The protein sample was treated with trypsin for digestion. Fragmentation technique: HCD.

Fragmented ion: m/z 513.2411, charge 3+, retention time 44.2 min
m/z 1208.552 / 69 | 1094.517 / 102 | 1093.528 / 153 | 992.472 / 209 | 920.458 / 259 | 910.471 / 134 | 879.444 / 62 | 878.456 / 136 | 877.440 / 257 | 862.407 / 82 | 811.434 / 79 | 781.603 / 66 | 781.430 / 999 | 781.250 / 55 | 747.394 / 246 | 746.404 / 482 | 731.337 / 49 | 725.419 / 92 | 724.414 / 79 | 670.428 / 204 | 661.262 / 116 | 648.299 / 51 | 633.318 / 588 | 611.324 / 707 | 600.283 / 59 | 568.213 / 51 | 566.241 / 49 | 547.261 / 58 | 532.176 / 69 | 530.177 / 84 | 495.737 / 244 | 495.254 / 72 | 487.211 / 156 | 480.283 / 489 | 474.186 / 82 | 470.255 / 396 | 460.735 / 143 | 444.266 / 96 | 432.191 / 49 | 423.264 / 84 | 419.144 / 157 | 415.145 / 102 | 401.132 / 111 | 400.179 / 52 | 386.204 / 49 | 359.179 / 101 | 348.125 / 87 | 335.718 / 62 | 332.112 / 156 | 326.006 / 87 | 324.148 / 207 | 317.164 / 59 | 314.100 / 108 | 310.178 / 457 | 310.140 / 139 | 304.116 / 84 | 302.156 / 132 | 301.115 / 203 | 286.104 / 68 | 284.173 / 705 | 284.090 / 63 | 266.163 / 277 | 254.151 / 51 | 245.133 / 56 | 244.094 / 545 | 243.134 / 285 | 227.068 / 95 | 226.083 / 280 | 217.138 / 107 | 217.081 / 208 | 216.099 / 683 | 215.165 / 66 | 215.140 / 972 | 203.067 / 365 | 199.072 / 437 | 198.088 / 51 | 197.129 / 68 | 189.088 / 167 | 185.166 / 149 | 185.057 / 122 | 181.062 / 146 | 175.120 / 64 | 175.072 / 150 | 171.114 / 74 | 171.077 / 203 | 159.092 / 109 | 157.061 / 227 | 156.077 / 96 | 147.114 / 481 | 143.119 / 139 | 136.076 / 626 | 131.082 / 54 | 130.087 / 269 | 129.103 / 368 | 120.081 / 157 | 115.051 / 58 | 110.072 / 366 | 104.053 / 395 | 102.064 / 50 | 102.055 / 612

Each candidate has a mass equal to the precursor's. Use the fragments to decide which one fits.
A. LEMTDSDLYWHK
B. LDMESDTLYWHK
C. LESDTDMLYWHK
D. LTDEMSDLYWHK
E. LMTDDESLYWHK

C fits best.

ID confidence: near certain, 99%
Peak identities:
| m/z | ion |
|---|---|
| 102.055 | imm. E |
| 104.053 | imm. M |
| 110.072 | imm. H |
| 129.103 | y1-H2O |
| 130.087 | y1-NH3 |
| 136.076 | imm. Y |
| 147.114 | y1 |
| 159.092 | imm. W |
| 215.140 | a2 |
| 243.134 | b2 |
| 266.163 | y2-H2O |
| 284.173 | y2 |
| 286.104 | int(SDT-H2O) |
| 304.116 | int(SDT) |
| 314.100 | int(ESD-H2O) |
| 317.164 | y4^2 |
| 332.112 | int(ESD) |
| 348.125 | int(TDM) |
| 419.144 | int(SDTD) |
| 470.255 | y3 |
| 487.211 | int(YWH) |
| 547.261 | y8^2 |
| 633.318 | y4 |
| 648.299 | y10^2 |
| 661.262 | b6 |
| 746.404 | y5 |
| 877.440 | y6 |
| 992.472 | y7 |
| 1093.528 | y8 |
| 1208.552 | y9 |
Apparently also in the isolation window: NEGIMGLYK, 2+, precursor 512.76. Ions: b2 244.094, b3 301.115, y2 310.178, y3 423.264, y4 480.283, y5 611.324, y6 724.414, y7 781.430, y8 910.471